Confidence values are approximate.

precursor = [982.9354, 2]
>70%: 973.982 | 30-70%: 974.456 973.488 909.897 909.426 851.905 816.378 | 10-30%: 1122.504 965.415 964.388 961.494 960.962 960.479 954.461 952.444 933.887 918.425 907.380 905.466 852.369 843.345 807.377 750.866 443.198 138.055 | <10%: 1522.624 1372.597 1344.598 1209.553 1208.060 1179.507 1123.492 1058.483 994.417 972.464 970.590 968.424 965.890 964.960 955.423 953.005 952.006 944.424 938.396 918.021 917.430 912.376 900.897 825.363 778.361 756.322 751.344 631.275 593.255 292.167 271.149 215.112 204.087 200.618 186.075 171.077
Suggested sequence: NRGDSTFESKSYKMADE (0.99)
Chemical formula: C81H125N23O32S; Calculated monoisotopic mass: 1963.8582 Da; Precursor mass error: -1.0 ppm; Cleavages seen: 13 of 16; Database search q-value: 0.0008; From protein: Fibrinogen alpha chain (FGA, P02671); Residues the ladder does not order: N1-R2, G3-D4, S5-T6
Labelled peaks: b16(2+) = 909.43 | b15(2+) = 851.91 | b14(2+) = 816.38 | b13(2+) = 750.87 | b14-H2O(2+) = 807.38 | b10 = 1122.50 | b8 = 907.38 | y7 = 843.35 | b4 = 443.20 | b16-NH3(2+) = 900.90 | y5 = 593.26 | y9 = 1058.48 | b7 = 778.36 | b12 = 1372.60 | y6 = 756.32 | b11 = 1209.55 | b9 = 994.42 | b6 = 631.28 | b2 = 271.15

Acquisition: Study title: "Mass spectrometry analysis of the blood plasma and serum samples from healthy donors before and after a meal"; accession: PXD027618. The biological source of the sample is Homo sapiens. Healthy donors gave serum before a meal and 3, 5, 7 and 9 h after a meal to follow how microbiota-derived (non-human) peptides in the bloodstream change over time after food intake. Serum peptidomes were searched against a combined human and human-microbiota protein database. The peptides were measured without protease digestion. Note that the instrument was Q Exactive HF.